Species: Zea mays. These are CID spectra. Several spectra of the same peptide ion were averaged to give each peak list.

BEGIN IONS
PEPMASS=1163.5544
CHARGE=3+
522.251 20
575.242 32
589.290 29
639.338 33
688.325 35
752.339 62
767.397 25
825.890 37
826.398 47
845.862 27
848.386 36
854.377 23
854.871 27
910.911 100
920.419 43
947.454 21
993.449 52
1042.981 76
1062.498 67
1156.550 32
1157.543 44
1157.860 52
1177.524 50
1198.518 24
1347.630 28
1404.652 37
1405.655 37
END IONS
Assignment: VPSAQGVQSDNDPNNTTIFVGGLDPNVTEDM[Oxidation]LK, 0.90
Modified residues: oxidation on M31; Chemical formula: C147H234N40O56S; Monoisotopic mass: 3487.6413 Da; Explained intensity: 51%; Cleavages seen: 10 of 32
Fragment ions: y4 522.251, b7 639.338, y6 752.339, b8 767.397, y15++ 825.890, y15++ M+1 826.398, y9 1062.498, precursor-H2O+++ 1157.543, precursor-NH3+++ 1157.860, y10 1177.524, b12 1198.518, y12 1347.630, y13 1404.652, y13 M+1 1405.655